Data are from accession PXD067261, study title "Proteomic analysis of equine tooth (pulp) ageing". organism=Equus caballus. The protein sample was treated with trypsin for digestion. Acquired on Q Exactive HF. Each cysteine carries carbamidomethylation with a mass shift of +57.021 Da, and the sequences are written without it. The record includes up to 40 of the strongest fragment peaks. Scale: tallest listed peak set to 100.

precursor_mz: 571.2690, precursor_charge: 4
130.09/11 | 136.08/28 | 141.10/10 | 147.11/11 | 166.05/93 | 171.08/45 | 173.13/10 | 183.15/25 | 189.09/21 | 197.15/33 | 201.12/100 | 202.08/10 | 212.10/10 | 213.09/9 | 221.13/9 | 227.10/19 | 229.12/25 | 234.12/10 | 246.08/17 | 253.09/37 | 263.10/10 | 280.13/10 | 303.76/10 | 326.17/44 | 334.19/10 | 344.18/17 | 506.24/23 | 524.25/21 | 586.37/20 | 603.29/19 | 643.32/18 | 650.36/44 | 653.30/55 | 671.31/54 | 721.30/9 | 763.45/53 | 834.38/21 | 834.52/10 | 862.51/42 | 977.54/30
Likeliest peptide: GDIHTFPLDLSNSAHHSLSSM[Oxidation] (confidence 0.90)
Molecular formula: C97H148N28O34S; Matched intensity: 36%; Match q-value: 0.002; From protein: Immunoglobulin heavy constant mu (IGHM, H9GZQ9); Residues: 177-197; Organism: Equus caballus; Measured neutral mass: 2281.047 Da; Order taken from the database: G1-H4, P7-S19
Fragment assignments:
130.09/11 ? | 136.08/28 ? | 141.10/10 ? | 147.11/11 ? | 166.05/93 y1 | 171.08/45 ? | 173.13/10 ? | 183.15/25 ? | 189.09/21 y2-CH4SO | 197.15/33 ? | 201.12/100 ? | 202.08/10 ? | 212.10/10 b4++ | 213.09/9 ? | 221.13/9 ? | 227.10/19 ? | 229.12/25 ? | 234.12/10 ? | 246.08/17 ? | 253.09/37 y2 | 263.10/10 ? | 280.13/10 ? | 303.76/10 ? | 326.17/44 int. PLD | 334.19/10 ? | 344.18/17 ? | 506.24/23 b5-H2O | 524.25/21 b5 | 586.37/20 ? | 603.29/19 ? | 643.32/18 a6 | 650.36/44 ? | 653.30/55 b6-H2O | 671.31/54 b6 | 721.30/9 ? | 763.45/53 ? | 834.38/21 ? | 834.52/10 ? | 862.51/42 ? | 977.54/30 ?